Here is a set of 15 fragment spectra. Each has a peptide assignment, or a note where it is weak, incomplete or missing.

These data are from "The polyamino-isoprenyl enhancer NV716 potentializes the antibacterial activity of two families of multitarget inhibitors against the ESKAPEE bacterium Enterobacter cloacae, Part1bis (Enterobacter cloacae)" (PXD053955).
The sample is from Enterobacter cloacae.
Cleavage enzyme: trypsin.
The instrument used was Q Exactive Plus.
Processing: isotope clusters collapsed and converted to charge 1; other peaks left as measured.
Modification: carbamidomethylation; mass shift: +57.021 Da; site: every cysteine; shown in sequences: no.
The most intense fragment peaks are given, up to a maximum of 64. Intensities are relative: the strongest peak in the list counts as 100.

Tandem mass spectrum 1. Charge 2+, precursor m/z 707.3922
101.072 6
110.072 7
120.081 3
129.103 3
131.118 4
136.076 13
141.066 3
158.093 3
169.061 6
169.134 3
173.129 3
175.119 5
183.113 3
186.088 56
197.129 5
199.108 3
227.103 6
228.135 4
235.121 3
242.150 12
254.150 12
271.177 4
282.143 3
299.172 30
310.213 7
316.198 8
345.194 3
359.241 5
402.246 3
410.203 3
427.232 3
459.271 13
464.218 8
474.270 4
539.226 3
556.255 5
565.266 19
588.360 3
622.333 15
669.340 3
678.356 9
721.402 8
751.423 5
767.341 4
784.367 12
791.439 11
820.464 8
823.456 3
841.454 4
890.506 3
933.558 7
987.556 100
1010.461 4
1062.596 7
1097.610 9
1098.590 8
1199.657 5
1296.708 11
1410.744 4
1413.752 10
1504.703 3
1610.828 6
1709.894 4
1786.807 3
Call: ANLQPVLITGMEK
Assignment confidence: near certain, 99%
Competing matches: nothing close
Bonds covered: 8 of 12; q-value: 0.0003; Neutral mass: 1412.770 Da
Annotated peaks: 101.072 imm Q, 129.103 y1-H2O, 158.093 a2, 169.061 b2-NH3, 169.134 int. PV-CO, 186.088 b2, 197.129 int. PV, 228.135 int. NL, 242.150 int. LQ, 271.177 a3, 282.143 b3-NH3, 299.172 b3, 310.213 int. PVL, 410.203 b4-NH3, 427.232 b4, 464.218 y4, 565.266 y5, 678.356 y6, 791.439 y7, 890.506 y8, 987.556 y9, 1097.610 y10-H2O, 1098.590 y10-NH3

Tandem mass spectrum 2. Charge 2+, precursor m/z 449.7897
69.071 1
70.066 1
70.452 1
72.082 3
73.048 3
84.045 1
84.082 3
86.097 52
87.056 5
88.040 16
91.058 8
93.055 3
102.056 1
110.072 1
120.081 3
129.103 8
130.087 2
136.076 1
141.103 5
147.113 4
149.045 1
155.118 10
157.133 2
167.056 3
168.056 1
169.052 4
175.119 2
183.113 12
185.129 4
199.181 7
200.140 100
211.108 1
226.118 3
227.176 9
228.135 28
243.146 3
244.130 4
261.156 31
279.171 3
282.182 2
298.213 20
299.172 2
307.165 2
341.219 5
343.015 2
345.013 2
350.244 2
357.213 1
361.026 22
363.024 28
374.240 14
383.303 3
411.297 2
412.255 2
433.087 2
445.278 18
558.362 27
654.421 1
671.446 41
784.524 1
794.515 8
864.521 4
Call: NIILAINK
Assignment confidence: near certain, 99%
Competing matches: nothing close
Bonds covered: 7 of 7; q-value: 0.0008; Neutral mass: 897.565 Da
Annotated peaks: 84.082 imm K-NH3, 86.097 imm L/I, 87.056 a1, 129.103 y1-H2O, 130.087 y1-NH3, 147.113 y1, 157.133 int. LA-CO, 185.129 int. LA, 199.181 int. II-CO, 200.140 a2, 211.108 b2-NH3, 227.176 int. II, 228.135 b2, 243.146 y2-H2O, 244.130 y2-NH3, 261.156 y2, 298.213 int. ILA, 299.172 int. AIN, 341.219 b3, 357.213 y3-NH3, 374.240 y3, 411.297 int. IILA, 412.255 int. LAIN, 445.278 y4, 558.362 y5, 654.421 y6-NH3, 671.446 y6, 784.524 y7

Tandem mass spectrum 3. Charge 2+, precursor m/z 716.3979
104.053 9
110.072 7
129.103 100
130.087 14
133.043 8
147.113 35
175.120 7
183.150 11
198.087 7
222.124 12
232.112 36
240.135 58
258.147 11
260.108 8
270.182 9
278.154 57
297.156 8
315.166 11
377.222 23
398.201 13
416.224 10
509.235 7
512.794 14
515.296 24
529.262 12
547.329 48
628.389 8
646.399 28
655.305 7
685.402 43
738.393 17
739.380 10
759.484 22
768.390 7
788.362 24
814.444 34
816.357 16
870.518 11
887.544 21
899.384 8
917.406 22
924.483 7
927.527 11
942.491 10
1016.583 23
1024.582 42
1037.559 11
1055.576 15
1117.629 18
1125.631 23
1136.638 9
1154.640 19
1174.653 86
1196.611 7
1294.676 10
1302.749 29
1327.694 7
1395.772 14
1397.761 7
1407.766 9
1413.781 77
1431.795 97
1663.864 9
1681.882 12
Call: EKGTEQLVGLVMK
Assignment confidence: near certain, 99%
Competing matches: nothing close
Bonds covered: 12 of 12; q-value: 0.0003; Neutral mass: 1430.781 Da
Annotated peaks: 104.053 imm M, 129.103 y1-H2O, 130.087 y1-NH3, 147.113 y1, 240.135 b2-H2O, 258.147 b2, 270.182 int. LVG, 278.154 y2, 297.156 b3-H2O, 315.166 b3, 377.222 y3, 398.201 b4-H2O, 547.329 y5, 646.399 y6, 655.305 b6-H2O, 759.484 y7, 768.390 b7-H2O, 870.518 y8-NH3, 887.544 y8, 924.483 b9-H2O, 942.491 b9, 1016.583 y9, 1037.559 b10-H2O, 1055.576 b10, 1117.629 y10, 1136.638 b11-H2O, 1154.640 b11, 1174.653 y11, 1302.749 y12, 1431.795 parent

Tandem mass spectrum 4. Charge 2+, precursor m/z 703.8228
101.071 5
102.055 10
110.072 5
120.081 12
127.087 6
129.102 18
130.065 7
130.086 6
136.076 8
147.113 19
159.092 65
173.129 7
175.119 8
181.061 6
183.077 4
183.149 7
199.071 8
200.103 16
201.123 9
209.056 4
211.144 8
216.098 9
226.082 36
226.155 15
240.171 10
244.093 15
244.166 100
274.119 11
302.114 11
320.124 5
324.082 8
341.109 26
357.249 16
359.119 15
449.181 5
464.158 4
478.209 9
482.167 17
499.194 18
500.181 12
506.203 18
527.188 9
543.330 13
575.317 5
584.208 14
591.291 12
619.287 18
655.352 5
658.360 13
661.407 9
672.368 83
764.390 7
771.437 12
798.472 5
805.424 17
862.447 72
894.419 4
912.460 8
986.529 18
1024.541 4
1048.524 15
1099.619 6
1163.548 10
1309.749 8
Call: ENDWGFDWLPK
Assignment confidence: near certain, 99%
Competing matches: nothing close
Bonds covered: 9 of 10; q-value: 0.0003; Species: Enterobacter cloacae; Neutral mass: 1405.631 Da
Annotated peaks: 102.055 a1, 120.081 imm F, 129.102 y1-H2O, 130.086 y1-NH3, 147.113 y1, 159.092 imm W, 183.149 int. LP-CO, 211.144 int. LP, 216.098 a2, 226.082 b2-H2O, 226.155 y2-H2O, 244.093 b2, 244.166 y2, 274.119 int. DW-CO, 302.114 int. DW, 320.124 int. GFD, 341.109 b3-H2O, 357.249 y3, 359.119 b3, 449.181 int. FDW, 506.203 int. DWGF, 527.188 b4-H2O, 543.330 y4, 584.208 b5-H2O, 658.360 y5, 805.424 y6, 862.447 y7, 1048.524 y8, 1163.548 y9

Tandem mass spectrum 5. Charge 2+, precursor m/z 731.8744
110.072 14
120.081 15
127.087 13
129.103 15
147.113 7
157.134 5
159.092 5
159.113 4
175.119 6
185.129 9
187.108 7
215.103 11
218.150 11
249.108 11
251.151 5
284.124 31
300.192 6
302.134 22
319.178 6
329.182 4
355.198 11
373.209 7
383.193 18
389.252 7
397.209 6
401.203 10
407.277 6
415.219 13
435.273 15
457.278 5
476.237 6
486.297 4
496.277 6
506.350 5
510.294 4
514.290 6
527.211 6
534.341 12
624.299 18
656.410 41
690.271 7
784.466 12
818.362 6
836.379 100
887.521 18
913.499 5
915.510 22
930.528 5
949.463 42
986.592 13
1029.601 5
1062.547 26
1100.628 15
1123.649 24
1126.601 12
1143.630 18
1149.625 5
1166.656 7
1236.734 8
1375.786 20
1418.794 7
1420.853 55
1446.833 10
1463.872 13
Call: VDSVILPDGEQYK
Assignment confidence: near certain, 99%
Competing matches: nothing close
Bonds covered: 7 of 12; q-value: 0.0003; Species: Enterobacter cloacae; Neutral mass: 1461.734 Da
Annotated peaks: 129.103 y1-H2O, 147.113 y1, 187.108 a2, 215.103 b2, 284.124 b3-H2O, 300.192 int. SVI, 302.134 b3, 373.209 a4, 383.193 b4-H2O, 401.203 b4, 415.219 int. DSVI, 496.277 b5-H2O, 514.290 b5, 527.211 int. PDGEQ, 624.299 y5, 690.271 int. PDGEQY, 818.362 y7-H2O, 836.379 y7, 949.463 y8, 1062.547 y9

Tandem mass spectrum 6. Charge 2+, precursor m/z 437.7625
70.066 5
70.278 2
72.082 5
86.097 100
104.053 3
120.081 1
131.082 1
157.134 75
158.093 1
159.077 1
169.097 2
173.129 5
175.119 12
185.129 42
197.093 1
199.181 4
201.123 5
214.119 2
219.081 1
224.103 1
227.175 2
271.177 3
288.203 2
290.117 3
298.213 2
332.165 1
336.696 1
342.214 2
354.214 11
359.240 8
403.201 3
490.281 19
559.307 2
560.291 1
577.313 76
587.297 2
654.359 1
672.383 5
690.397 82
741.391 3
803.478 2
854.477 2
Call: ALLSMAIR
Assignment confidence: near certain, 99%
Competing matches: nothing close
Bonds covered: 7 of 7; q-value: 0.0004; Neutral mass: 873.510 Da
Annotated peaks: 86.097 imm L/I, 104.053 imm M, 157.134 a2, 158.093 y1-NH3, 173.129 int. LS-CO, 175.119 y1, 185.129 b2, 199.181 int. LL-CO, 201.123 int. LS, 219.081 int. SM, 227.175 int. LL, 271.177 y2-NH3, 288.203 y2, 290.117 int. SMA, 298.213 b3, 332.165 int. LSM, 336.696 y6-H2O(2+), 342.214 y3-NH3, 359.240 y3, 403.201 int. LSMA, 490.281 y4, 559.307 y5-H2O, 560.291 y5-NH3, 577.313 y5, 672.383 y6-H2O, 690.397 y6, 803.478 y7

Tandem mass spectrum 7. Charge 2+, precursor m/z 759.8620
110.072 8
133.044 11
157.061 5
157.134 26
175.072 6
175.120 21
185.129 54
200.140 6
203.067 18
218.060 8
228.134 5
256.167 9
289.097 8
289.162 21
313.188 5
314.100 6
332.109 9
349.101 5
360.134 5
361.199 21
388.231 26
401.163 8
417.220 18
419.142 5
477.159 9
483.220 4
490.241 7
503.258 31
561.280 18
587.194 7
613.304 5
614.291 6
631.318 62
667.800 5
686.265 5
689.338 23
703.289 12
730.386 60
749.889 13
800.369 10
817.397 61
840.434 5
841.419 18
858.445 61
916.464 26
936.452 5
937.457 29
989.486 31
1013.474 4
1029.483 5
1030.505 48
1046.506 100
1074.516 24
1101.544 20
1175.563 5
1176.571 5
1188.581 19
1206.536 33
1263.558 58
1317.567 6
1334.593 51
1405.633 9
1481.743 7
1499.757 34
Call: IAAGCGMQVQDVNR
Assignment confidence: near certain, 99%
Competing matches: nothing close
Bonds covered: 13 of 13; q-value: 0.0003; Species: Enterobacter cloacae; Neutral mass: 1517.709 Da
Annotated peaks: 133.044 imm C(cam), 157.134 a2, 175.120 y1, 185.129 b2, 200.140 int. QV-CO, 218.060 int. GC, 228.134 int. QV, 256.167 b3, 289.097 int. AGC, 289.162 y2, 313.188 b4, 349.101 int. CGM, 360.134 int. AAGC, 388.231 y3, 477.159 int. CGMQ, 503.258 y4, 613.304 y5-H2O, 614.291 y5-NH3, 631.318 y5, 667.800 y12(2+), 730.386 y6, 840.434 y7-H2O, 841.419 y7-NH3, 858.445 y7, 989.486 y8, 1029.483 y9-NH3, 1046.506 y9, 1206.536 y10, 1263.558 y11, 1317.567 y12-NH3, 1334.593 y12, 1405.633 y13

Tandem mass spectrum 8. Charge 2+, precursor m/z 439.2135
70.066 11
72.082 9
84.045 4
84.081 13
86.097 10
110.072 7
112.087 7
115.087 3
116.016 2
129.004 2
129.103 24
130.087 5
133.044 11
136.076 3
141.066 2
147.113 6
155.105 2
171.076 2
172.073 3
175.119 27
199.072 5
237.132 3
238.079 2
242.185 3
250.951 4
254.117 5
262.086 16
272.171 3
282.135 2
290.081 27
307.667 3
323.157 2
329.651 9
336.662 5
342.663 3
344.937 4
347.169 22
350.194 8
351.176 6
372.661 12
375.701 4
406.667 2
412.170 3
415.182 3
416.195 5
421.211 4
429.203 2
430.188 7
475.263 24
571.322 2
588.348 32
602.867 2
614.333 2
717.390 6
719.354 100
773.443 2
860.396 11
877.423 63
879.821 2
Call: CELKGDR
Assignment confidence: near certain, 98%
Competing matches: nothing close
Bonds covered: 5 of 6; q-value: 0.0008; Neutral mass: 876.412 Da
Annotated peaks: 84.045 imm E-H2O, 84.081 imm K-NH3, 86.097 imm L/I, 112.087 imm R-NH3, 133.044 a1, 175.119 y1, 262.086 a2, 290.081 b2, 347.169 y3, 350.194 y6-H2O(2+), 475.263 y4, 571.322 y5-NH3, 588.348 y5, 717.390 y6, 877.423 parent

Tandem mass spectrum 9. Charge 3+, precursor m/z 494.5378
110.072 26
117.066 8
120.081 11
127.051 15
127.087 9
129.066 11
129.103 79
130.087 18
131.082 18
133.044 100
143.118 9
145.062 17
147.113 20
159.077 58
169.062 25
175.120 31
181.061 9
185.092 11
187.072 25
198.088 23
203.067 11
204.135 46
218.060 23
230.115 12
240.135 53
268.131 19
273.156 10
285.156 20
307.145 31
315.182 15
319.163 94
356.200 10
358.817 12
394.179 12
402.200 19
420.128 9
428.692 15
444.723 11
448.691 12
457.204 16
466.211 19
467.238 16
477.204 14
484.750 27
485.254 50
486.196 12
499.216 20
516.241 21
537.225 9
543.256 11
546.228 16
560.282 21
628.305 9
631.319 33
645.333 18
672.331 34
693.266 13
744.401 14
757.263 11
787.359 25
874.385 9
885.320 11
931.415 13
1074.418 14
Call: SDDNSHSSDTTTSK
Assignment confidence: toss-up, 60%
Competing matches: nothing close
Neutral mass: 1480.592 Da
Annotated peaks: 110.072 imm H, 129.103 y1-H2O, 130.087 y1-NH3, 147.113 y1, 203.067 b2

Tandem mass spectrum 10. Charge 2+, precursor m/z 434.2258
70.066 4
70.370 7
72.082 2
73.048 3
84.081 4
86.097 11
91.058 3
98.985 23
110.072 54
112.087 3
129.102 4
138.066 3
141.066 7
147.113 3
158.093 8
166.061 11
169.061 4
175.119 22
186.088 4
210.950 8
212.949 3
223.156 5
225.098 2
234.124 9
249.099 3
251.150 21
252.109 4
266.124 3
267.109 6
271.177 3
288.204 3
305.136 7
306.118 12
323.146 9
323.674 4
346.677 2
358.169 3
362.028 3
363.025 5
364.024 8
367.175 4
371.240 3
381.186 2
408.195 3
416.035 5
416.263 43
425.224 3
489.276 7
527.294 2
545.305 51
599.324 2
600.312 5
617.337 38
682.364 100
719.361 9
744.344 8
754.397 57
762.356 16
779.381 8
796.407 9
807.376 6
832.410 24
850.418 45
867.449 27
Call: ANHEGAIR
Assignment confidence: near certain, 99%
Competing matches: nothing close
Bonds covered: 6 of 7; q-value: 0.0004; Species: Enterobacter cloacae; Neutral mass: 866.437 Da
Annotated peaks: 86.097 imm L/I, 110.072 imm H, 112.087 imm R-NH3, 158.093 a2, 169.061 b2-NH3, 175.119 y1, 186.088 b2, 249.099 int. HE-H2O, 252.109 int. NH, 267.109 int. HE, 271.177 y2-NH3, 288.204 y2, 305.136 b3-H2O, 306.118 b3-NH3, 323.146 b3, 416.263 y4, 425.224 parent-H2O(2+), 527.294 y5-H2O, 545.305 y5, 682.364 y6, 779.381 y7-NH3, 796.407 y7, 867.449 parent

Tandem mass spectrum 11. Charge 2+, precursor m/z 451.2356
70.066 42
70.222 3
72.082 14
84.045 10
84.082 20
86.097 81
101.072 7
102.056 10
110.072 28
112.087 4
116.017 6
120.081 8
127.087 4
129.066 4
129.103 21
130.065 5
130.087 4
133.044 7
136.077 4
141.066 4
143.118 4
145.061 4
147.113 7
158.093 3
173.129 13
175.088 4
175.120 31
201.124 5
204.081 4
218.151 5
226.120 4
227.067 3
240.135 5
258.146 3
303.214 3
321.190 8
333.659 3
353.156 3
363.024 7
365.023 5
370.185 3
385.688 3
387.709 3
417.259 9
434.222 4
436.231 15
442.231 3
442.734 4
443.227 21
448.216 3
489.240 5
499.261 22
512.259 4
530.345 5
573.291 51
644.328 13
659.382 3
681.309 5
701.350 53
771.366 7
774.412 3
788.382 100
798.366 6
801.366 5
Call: LSGAHNFR
Assignment confidence: near certain, 99%
Competing matches: nothing close
Bonds covered: 6 of 7; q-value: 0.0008; Neutral mass: 900.457 Da
Annotated peaks: 86.097 imm L/I, 101.072 int. GA-CO, 110.072 imm H, 112.087 imm R-NH3, 120.081 imm F, 129.066 int. GA, 145.061 int. SG, 158.093 y1-NH3, 173.129 a2, 175.120 y1, 201.124 b2, 240.135 b3-H2O, 258.146 b3, 353.156 int. SGAH, 385.688 y7-H2O(2+), 436.231 y3, 442.231 parent-H2O(2+), 442.734 parent-H2O(2+) M+1, 573.291 y4, 644.328 y5, 701.350 y6, 788.382 y7

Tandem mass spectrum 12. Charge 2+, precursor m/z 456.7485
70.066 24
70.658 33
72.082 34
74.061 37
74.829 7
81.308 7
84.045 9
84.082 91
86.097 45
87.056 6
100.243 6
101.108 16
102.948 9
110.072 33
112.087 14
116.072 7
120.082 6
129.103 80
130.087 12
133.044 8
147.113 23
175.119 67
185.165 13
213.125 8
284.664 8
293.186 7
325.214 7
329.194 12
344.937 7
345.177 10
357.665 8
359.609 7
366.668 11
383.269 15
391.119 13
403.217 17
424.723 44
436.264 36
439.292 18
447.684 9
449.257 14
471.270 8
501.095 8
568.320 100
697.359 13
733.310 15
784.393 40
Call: KSEPAAPGR
Assignment confidence: near certain, 99%
Competing matches: nothing close
Bonds covered: 6 of 8; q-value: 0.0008; Species: Enterobacter cloacae; Neutral mass: 911.482 Da
Annotated peaks: 70.066 imm P, 84.045 imm E-H2O, 84.082 imm K-NH3, 101.108 a1, 112.087 imm R-NH3, 175.119 y1, 284.664 y6(2+), 329.194 y3, 345.177 b3, 471.270 y5, 568.320 y6, 697.359 y7, 784.393 y8

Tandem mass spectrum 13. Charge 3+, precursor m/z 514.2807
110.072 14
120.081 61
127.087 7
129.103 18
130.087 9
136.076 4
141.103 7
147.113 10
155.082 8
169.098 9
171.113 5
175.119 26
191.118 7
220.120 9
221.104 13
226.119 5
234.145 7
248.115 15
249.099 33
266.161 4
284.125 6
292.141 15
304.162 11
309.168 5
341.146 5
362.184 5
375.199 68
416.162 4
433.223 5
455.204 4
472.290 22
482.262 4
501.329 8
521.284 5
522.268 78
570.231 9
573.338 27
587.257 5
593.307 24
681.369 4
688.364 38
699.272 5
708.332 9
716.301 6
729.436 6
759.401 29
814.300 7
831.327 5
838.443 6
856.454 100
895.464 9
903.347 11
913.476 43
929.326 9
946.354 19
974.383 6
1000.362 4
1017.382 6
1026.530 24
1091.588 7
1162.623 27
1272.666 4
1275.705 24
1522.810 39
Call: QHIAALGRPDFTSK
Assignment confidence: near certain, 99%
Competing matches: nothing close
Bonds covered: 7 of 13; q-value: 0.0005; Species: Enterobacter cloacae; Neutral mass: 1539.820 Da
Annotated peaks: 110.072 imm H, 120.081 imm F, 129.103 y1-H2O, 130.087 y1-NH3, 147.113 y1, 234.145 y2, 248.115 b2-H2O, 249.099 b2-NH3, 362.184 b3-NH3, 433.223 b4-NH3, 482.262 y4, 521.284 b5, 1091.588 y10, 1162.623 y11, 1275.705 y12

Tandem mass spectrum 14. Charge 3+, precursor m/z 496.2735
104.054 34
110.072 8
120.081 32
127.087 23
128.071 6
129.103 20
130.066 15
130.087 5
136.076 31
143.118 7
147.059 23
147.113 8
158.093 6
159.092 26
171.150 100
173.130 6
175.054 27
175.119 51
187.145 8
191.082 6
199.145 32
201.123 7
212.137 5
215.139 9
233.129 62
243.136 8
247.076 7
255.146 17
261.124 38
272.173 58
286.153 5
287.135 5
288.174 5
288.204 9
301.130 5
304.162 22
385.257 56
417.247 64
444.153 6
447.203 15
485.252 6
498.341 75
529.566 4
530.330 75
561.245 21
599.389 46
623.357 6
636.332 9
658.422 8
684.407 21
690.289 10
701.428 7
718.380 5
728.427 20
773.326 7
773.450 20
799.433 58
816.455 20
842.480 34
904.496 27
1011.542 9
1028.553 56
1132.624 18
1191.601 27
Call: VVPYWNETILPR
Assignment confidence: near certain, 99%
Competing matches: nothing close
Bonds covered: 9 of 11; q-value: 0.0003; Neutral mass: 1485.799 Da
Annotated peaks: 136.076 imm Y, 158.093 y1-NH3, 159.092 imm W, 171.150 a2, 175.119 y1, 187.145 int. TI-CO, 199.145 b2, 215.139 int. TI, 233.129 int. PY-CO, 255.146 y2-NH3, 261.124 int. PY, 272.173 y2, 301.130 int. WN, 385.257 y3, 447.203 int. PYW, 498.341 y4, 561.245 int. PYWN, 599.389 y5, 636.332 y10-NH3(2+), 690.289 int. PYWNE, 728.427 y6, 842.480 y7, 1028.553 y8

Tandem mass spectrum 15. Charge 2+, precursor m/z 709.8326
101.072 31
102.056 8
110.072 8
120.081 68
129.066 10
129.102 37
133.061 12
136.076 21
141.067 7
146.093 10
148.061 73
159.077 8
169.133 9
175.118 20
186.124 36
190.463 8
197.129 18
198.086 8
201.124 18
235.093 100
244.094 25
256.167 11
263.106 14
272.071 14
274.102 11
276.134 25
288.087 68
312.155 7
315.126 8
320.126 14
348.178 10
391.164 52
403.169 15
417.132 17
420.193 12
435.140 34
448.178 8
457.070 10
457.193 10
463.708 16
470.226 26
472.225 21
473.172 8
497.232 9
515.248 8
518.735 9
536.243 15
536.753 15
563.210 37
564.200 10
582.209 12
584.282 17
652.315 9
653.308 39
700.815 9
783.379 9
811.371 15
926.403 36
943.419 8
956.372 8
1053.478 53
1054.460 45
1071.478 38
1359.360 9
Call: QCGKPVSADQISE
Assignment confidence: very likely, 90%
Competing matches: nothing close
Bonds covered: 4 of 12; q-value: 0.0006; Species: Enterobacter cloacae; Neutral mass: 1417.651 Da
Annotated peaks: 101.072 a1, 102.056 imm E, 141.067 int. SA-H2O, 148.061 y1, 159.077 int. SA, 169.133 int. PV-CO, 186.124 int. GK, 197.129 int. PV, 201.124 int. IS, 235.093 y2, 244.094 int. DQ, 272.071 b2-NH3, 274.102 int. SAD, 348.178 y3, 457.193 b4-NH3, 463.708 b9-NH3(2+), 470.226 int. PVSAD, 472.225 b9(2+), 536.243 b10(2+), 584.282 b11-NH3(2+), 652.315 b6-H2O, 653.308 b6-NH3, 700.815 parent-H2O(2+), 811.371 b8-NH3, 926.403 b9-NH3, 943.419 b9, 1053.478 b10-H2O, 1054.460 b10-NH3, 1071.478 b10